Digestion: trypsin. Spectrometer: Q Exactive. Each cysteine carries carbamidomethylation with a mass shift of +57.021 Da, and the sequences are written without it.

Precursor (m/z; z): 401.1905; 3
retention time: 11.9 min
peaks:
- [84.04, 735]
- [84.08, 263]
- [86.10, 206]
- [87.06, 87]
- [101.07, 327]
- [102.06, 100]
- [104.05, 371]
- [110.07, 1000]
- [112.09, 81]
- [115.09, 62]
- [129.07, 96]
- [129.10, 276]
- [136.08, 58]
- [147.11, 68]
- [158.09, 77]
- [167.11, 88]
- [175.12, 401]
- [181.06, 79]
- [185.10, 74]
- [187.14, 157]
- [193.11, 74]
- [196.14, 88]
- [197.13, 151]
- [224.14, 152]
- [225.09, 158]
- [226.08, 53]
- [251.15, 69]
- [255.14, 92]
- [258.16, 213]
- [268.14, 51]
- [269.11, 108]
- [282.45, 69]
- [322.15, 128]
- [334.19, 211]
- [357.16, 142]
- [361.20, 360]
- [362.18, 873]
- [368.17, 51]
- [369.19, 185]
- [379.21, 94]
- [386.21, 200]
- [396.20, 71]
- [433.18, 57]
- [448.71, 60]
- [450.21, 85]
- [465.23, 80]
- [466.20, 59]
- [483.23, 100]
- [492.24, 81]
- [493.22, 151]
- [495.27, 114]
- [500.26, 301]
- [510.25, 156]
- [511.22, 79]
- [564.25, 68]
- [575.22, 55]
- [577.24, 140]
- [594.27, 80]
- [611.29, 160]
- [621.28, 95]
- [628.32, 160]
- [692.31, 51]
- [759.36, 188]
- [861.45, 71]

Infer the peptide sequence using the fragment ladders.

Precursor m/z 401.1905, charge 3+, neutral mass 1200.550 Da.

We read the y series from the C-terminus, starting from water plus a proton (19.018):
y1 175.12: +156.10 = R
y2 322.15: +147.03 = M(+15.99)
y3 450.21: +128.06 = Q
y4 564.25: +114.04 = N
y5 692.31: +128.06 = Q
Beyond the last y ion, up to the whole peptide (MH+): 509.25 = an unresolved gap

b ladder (N-terminus first), start = proton (1.007):
b 379.21: +378.20 = an unresolved gap
b 510.25: +131.04 = M

These singly charged ions give only part of the sequence: {378.20}MQNQM[Oxidation]R.

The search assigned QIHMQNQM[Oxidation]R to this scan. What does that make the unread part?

Gap 378.20 -> QIH (378.202)
Its calculated mass is 1200.549 Da, and the precursor gives 1200.550.

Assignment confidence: very high, 99%
Explained peaks: 110.07 = imm H, 362.18 = b3-NH3, 84.04 = imm Q-NH3, 175.12 = y1, 104.05 = imm M, 361.20 = b3-H2O, 101.07 = a1, 500.26 = y4-CH4SO, 258.16 = y2-CH4SO, 86.10 = imm L/I, 386.21 = y3-CH4SO, 759.36 = y6-CH4SO, 628.32 = y5-CH4SO, 510.25 = b4, 224.14 = b2-H2O, 493.22 = b4-NH3, 322.15 = y2, 269.11 = internal-HM, 621.28 = b5-NH3, 379.21 = b3, 87.06 = imm N, 450.21 = y3, 492.24 = b4-H2O, 112.09 = imm R-NH3, 158.09 = y1-NH3, 251.15 = internal-IH, 564.25 = y4, 433.18 = y3-NH3, 692.31 = y5